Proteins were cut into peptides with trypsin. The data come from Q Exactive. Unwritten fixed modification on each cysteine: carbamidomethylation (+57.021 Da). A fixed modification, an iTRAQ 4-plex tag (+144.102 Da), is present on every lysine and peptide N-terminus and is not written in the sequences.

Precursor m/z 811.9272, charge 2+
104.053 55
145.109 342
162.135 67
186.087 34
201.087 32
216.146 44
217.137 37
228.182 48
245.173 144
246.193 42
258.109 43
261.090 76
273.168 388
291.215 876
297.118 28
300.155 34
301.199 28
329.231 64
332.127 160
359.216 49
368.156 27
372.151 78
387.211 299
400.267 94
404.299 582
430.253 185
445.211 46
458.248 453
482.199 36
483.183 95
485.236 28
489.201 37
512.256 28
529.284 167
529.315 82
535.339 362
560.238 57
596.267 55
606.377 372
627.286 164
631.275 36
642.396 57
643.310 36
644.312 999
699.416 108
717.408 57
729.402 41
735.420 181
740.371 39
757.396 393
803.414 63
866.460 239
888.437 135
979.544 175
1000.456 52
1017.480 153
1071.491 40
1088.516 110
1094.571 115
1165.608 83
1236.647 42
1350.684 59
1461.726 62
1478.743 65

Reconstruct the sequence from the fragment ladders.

Precursor record: m/z 811.9272 | charge 2+ | neutral mass 1621.840 Da.

Reading from the C-terminal end, the y series starts at water plus a proton (19.018):
y1 291.215: +272.197 = K(+144.10)
y2 404.299: +113.084 = L/I
y3 535.339: +131.040 = M
y4 606.377: +71.038 = A
y5 735.420: +129.043 = E
y6 866.460: +131.040 = M
y7 979.544: +113.084 = L/I
y8 1094.571: +115.027 = D
y9 1165.608: +71.037 = A
y10 1236.647: +71.039 = A
y11 1350.684: +114.037 = N
Taking the last y ion from MH+ leaves 272.16 = Q with the terminal +144.10

b series, N-terminal end first, starting from the mass of a proton (1.007):
b1 273.168: +272.161 = Q with the terminal +144.10
b2 387.211: +114.043 = N
b3 458.248: +71.037 = A
b4 529.284: +71.036 = A
b5 644.312: +115.028 = D
b6 757.396: +113.084 = L/I
b7 888.437: +131.041 = M
b8 1017.480: +129.043 = E
b9 1088.516: +71.036 = A
Spacing between the final b ion and MH+ minus water: 516.32 = a gap (residues unknown)

Record: peptide QNAADIMEAMLK, matched; mass 1621.841 Da, calculated. Caveat: nothing in these steps tells L from I.

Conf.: 0.99
Peak labels: 104.053 -> immonium M; 145.109 -> intact tag; 186.087 -> internal NA; 201.087 -> internal EA; 245.173 -> a1; 258.109 -> internal AAD; 261.090 -> internal ME; 273.168 -> b1; 291.215 -> y1; 300.155 -> internal ADI; 332.127 -> internal MEA; 359.216 -> a2; 372.151 -> internal NAAD; 387.211 -> b2; 404.299 -> y2; 430.253 -> a3; 445.211 -> internal IMEA; 458.248 -> b3; 489.201 -> internal DIME; 512.256 -> b4-NH3; 529.284 -> b4; 535.339 -> y3; 606.377 -> y4; 627.286 -> b5-NH3; 644.312 -> b5; 717.408 -> y5-H2O; 729.402 -> a6; 735.420 -> y5; 740.371 -> b6-NH3; 757.396 -> b6; 803.414 -> precursor-NH3^2+; 866.460 -> y6; 888.437 -> b7; 979.544 -> y7; 1000.456 -> b8-NH3; 1017.480 -> b8; 1071.491 -> b9-NH3; 1088.516 -> b9; 1094.571 -> y8; 1165.608 -> y9; 1236.647 -> y10; 1350.684 -> y11